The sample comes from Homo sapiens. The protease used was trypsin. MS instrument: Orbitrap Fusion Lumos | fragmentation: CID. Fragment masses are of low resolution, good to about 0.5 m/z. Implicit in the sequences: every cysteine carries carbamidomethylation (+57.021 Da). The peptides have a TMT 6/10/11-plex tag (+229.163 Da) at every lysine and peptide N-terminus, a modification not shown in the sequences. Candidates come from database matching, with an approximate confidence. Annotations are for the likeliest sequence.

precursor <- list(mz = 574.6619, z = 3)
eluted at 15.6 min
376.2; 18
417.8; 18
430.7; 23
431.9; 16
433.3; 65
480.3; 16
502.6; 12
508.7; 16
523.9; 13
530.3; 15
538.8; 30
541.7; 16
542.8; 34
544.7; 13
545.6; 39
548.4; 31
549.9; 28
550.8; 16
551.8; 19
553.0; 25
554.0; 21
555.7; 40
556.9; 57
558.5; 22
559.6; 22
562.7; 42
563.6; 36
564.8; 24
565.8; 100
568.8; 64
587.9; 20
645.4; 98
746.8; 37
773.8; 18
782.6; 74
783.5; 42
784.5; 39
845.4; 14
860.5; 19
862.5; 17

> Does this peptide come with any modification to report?
No, none.

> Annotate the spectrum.
mz,ion
376.2,y1+
433.3,y2+
548.4,y3+
860.5,y6+
430.7,y6++
862.5,b6+
480.3,b7++
587.9,b9++
645.4,b10++
530.3,y3-H2O+
568.8,p-H2O+++

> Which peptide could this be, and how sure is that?
PRPPNAPSQDGK (0.99)

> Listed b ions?
b6, b7, b9 and b10.

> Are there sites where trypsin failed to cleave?
No, none.